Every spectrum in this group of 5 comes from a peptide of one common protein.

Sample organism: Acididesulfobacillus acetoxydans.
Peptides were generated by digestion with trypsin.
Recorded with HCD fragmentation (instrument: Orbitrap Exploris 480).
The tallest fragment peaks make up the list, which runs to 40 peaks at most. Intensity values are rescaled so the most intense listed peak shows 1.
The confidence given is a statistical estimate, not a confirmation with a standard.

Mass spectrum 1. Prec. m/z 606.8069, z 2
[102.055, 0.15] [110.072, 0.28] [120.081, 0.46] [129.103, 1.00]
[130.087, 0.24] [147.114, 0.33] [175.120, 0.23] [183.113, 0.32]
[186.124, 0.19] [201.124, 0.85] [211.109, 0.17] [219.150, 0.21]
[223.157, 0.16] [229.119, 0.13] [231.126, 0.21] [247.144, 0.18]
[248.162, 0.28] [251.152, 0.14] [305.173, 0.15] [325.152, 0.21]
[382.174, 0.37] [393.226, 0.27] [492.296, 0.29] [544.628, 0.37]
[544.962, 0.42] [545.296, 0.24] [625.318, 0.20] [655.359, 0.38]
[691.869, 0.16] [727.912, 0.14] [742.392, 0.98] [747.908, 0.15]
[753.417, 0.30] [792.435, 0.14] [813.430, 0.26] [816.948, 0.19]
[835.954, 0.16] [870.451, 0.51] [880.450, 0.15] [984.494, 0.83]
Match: EVNGASYVFAR
Est. probability: 0.99
Identified fragments: a1 at 102.055 | imm(F) at 120.081 | y1 at 175.120 | a2 at 201.124 | b2-H2O at 211.109 | internal-VF-CO at 219.150 | b2 at 229.119 | internal-VF at 247.144 | b3-H2O at 325.152 | b4-H2O at 382.174 | y3 at 393.226 | y4 at 492.296 | y5 at 655.359 | y6 at 742.392 | y7 at 813.430 | y8 at 870.451 | y9 at 984.494

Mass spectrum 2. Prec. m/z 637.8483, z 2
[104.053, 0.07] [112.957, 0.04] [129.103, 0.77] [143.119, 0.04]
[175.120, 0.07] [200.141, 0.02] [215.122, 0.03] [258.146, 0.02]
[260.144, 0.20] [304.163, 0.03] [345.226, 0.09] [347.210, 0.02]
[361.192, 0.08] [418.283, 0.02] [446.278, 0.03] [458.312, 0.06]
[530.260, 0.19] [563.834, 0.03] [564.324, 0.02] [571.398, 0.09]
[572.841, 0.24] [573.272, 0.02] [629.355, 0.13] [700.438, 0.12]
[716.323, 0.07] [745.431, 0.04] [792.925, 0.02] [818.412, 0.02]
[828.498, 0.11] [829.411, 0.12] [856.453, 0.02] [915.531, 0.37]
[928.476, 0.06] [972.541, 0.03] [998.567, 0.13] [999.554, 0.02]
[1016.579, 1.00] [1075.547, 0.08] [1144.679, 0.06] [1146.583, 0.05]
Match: KAFVLADPEER
Est. probability: 0.99
Identified fragments: y1 at 175.120 | b2 at 200.141 | y2 at 304.163 | b3 at 347.210 | a4 at 418.283 | b4 at 446.278 | y4 at 530.260 | y6 at 716.323 | b7 at 745.431 | y7 at 829.411 | y8 at 928.476 | y9 at 1075.547 | y10 at 1146.583
Probable co-eluting peptide: MKTSQEIIGLR, 2+, precursor 638.36. Ions: b2 at 260.144 | y3 at 345.226 | b3 at 361.192 | y4 at 458.312 | y5 at 571.398 | y6 at 700.438 | b7 at 818.412 | y7 at 828.498 | y8 at 915.531 | y9 at 1016.579 | y10 at 1144.679

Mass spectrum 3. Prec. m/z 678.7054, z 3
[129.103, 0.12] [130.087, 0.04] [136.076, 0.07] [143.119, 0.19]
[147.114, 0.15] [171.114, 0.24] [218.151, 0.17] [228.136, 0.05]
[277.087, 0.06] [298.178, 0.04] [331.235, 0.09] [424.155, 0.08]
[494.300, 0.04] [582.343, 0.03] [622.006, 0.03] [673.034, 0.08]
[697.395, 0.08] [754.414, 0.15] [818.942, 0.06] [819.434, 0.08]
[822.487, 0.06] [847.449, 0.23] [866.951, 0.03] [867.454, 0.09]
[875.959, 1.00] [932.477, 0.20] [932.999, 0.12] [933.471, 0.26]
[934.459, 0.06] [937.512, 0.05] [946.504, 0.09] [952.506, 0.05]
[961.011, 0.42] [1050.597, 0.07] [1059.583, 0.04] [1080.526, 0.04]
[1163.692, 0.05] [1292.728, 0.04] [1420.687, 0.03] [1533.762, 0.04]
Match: LGLGGENTEIIDRTAYLAK
Est. probability: 0.99
Identified fragments: y1-H2O at 129.103 | y1-NH3 at 130.087 | imm(Y) at 136.076 | a2 at 143.119 | y1 at 147.114 | b2 at 171.114 | y2 at 218.151 | internal-GLG at 228.136 | y3 at 331.235 | y4 at 494.300 | y10²⁺ at 582.343 | y17³⁺ at 622.006 | p-NH3³⁺ at 673.034 | y12²⁺ at 697.395 | y13²⁺ at 754.414 | y14²⁺ at 818.942 | y7 at 822.487 | y15²⁺ at 847.449 | y16-H2O²⁺ at 866.951 | y16-NH3²⁺ at 867.454 | y16²⁺ at 875.959 | y8 at 937.512 | y18-NH3²⁺ at 952.506 | y18²⁺ at 961.011 | y9 at 1050.597 | y10 at 1163.692 | y11 at 1292.728

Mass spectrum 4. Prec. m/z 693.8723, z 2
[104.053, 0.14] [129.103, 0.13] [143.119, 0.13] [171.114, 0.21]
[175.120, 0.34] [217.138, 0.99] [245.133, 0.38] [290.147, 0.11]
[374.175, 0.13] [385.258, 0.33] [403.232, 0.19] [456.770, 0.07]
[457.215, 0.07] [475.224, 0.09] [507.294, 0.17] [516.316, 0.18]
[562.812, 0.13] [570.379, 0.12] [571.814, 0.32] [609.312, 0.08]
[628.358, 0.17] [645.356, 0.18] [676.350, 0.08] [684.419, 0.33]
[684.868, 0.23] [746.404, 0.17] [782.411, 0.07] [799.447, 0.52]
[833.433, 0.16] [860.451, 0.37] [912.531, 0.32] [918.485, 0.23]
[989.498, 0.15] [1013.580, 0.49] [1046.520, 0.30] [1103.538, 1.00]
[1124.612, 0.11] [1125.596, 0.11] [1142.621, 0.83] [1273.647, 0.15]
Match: LGLGGENTEIIDR
Est. probability: 0.99
Identified fragments: a2 at 143.119 | b2 at 171.114 | y1 at 175.120 | y2 at 290.147 | y3 at 403.232 | y4 at 516.316 | y5 at 645.356 | p-H2O²⁺ at 684.868 | y6 at 746.404 | y7 at 860.451 | y8 at 989.498 | y9 at 1046.520 | y10 at 1103.538 | y12 at 1273.647

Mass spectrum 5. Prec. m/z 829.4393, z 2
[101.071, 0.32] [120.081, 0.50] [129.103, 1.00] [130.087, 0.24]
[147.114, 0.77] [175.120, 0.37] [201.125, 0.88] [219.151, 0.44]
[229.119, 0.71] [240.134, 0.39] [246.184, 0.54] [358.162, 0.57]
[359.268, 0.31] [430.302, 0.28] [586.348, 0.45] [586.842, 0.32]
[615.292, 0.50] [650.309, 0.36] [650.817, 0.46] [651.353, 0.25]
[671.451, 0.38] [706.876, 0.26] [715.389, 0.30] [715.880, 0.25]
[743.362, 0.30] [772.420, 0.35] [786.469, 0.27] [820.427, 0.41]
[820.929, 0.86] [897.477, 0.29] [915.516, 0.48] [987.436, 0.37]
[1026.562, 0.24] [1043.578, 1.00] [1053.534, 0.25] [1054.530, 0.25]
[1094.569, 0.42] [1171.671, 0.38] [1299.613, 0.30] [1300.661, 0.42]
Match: DLEEKQEDLQALVK
Est. probability: 0.99
Identified fragments: imm(Q) at 101.071 | y1-H2O at 129.103 | y1-NH3 at 130.087 | y1 at 147.114 | a2 at 201.125 | b2 at 229.119 | y2 at 246.184 | b3 at 358.162 | y3 at 359.268 | y4 at 430.302 | y10²⁺ at 586.348 | b5 at 615.292 | b11²⁺ at 650.309 | b11²⁺ isotope at 650.817 | y6 at 671.451 | y12-NH3²⁺ at 706.876 | y12²⁺ at 715.389 | b6 at 743.362 | y7 at 786.469 | p-H2O²⁺ at 820.427 | p-NH3²⁺ at 820.929 | y8 at 915.516 | b8 at 987.436 | y9-NH3 at 1026.562 | y9 at 1043.578 | y10 at 1171.671 | b11 at 1299.613

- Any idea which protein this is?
  Glycine--tRNA ligase beta subunit (glyS, A0A8S0VYY1).

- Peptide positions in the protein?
  DLEEKQEDLQALVK (59-72), EVNGASYVFAR (108-118), KAFVLADPEER (210-220), LGLGGENTEIIDR (377-389), LGLGGENTEIIDRTAYLAK (377-395).

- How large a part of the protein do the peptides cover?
  In residues: 55 of 700, or 8%.